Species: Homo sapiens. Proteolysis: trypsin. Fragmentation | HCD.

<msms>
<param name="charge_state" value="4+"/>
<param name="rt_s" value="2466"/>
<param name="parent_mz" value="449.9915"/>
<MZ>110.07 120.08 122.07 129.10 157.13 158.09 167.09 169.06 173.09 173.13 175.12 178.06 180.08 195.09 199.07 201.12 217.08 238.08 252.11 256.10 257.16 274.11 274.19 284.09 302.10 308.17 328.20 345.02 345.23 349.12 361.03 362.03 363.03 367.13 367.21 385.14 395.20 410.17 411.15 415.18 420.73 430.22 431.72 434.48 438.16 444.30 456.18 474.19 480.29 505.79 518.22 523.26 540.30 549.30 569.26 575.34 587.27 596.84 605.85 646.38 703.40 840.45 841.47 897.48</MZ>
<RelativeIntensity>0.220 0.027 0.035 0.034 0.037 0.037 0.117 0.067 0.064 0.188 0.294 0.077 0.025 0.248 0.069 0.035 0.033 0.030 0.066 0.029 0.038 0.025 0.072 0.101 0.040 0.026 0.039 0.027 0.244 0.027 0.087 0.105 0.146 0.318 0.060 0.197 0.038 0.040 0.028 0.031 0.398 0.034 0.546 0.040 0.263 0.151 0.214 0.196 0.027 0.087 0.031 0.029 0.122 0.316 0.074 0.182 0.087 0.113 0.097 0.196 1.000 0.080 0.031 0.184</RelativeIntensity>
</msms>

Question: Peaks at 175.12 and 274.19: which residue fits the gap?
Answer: That is a gap of 99.07, so it matches valine (V) (residue mass 99.07).

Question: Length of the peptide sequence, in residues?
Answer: Number of residues: 18.

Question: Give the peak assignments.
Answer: y1 = 175.12 | y2 = 274.19 | y3 = 345.23 | y4 = 444.30 | y5 = 575.34 | y6 = 646.38 | y7 = 703.40 | y8 = 840.45 | y8++ = 420.73 | y9 = 897.48 | y10++ = 505.79 | y11++ = 549.30 | y12++ = 605.85 | b3 = 302.10 | b5 = 474.19 | b6 = 587.27 | y1-NH3 = 158.09 | y2-NH3 = 257.16 | y3-NH3 = 328.20 | y11-H2O++ = 540.30 | y12-H2O++ = 596.84 | b2-H2O = 169.06 | b3-H2O = 284.09 | b4-H2O = 385.14 | b5-H2O = 456.18 | b6-H2O = 569.26 | a3 = 274.11 | int. GH-CO = 167.09 | int. TA = 173.09 | int. LS-CO = 173.13 | int. GH = 195.09 | int. DT-H2O = 199.07 | int. LS = 201.12 | int. DT = 217.08 | int. GHG = 252.11 | int. LGH = 308.17 | int. SLGH = 395.20 | immonium H = 110.07

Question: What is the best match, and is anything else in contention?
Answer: EGDTAILSLGHGAMVAVR (0.99)

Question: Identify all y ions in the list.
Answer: y1, y2, y3, y4, y5, y6, y7, y8, y9, y10, y11 and y12.